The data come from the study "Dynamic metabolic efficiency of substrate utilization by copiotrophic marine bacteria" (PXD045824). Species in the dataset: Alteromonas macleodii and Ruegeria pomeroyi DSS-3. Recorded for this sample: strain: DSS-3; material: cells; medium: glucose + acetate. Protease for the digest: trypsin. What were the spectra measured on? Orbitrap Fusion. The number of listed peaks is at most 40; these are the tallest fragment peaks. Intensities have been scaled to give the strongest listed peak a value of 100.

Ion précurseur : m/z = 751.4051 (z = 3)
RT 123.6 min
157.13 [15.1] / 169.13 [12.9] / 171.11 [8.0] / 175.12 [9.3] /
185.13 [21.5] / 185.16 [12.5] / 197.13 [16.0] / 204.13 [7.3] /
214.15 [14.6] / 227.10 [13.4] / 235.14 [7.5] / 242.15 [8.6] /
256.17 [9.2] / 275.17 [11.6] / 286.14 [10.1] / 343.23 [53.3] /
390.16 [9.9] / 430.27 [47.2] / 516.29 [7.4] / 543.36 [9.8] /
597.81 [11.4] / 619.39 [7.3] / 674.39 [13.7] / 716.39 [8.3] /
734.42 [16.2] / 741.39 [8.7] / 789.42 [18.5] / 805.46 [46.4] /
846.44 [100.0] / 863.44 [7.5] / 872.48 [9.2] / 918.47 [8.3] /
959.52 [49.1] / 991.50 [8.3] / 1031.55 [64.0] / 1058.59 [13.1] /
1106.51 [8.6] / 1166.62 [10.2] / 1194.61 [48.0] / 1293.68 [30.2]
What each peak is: 343.23: y3 +PVK, 430.27: y4 +S, 543.36: y5 +I, 674.39: y6 +M, 789.42: y7 +D, 846.44: y8 +G, 959.52: y9 +I, 1058.59: y10 +V, 185.13: b2 +LA, 256.17: b3 +A, 619.39: b6 +LLH, 734.42: b7 +D, 805.46: b8 +A, 1031.55: b10 +PE, 1194.61: b11 +Y, 597.81: b11²⁺, 1293.68: b12 +V, 157.13: a2, 1166.62: a11, 169.13: int. PV-CO, 171.11: int. IG, 197.13: int. PV, 227.10: int. PE, 286.14: int. IGD, 390.16: int. PEY
Top candidate: LAALLHDAPEYVIGDMISPVK
Estimated probability: 0.99
Molecular formula: C103H166N24O30S; Theoretical neutral mass: 2251.1922 Da; Error: +0.5 ppm; Intensity explained: 83%; Bond coverage: 14 of 20; From protein: HD domain protein (SPO3863, Q5LLQ8); Residues: 78-98; Order not shown by the fragments: L1-A2, L4-H6, P9-E10, P19-K21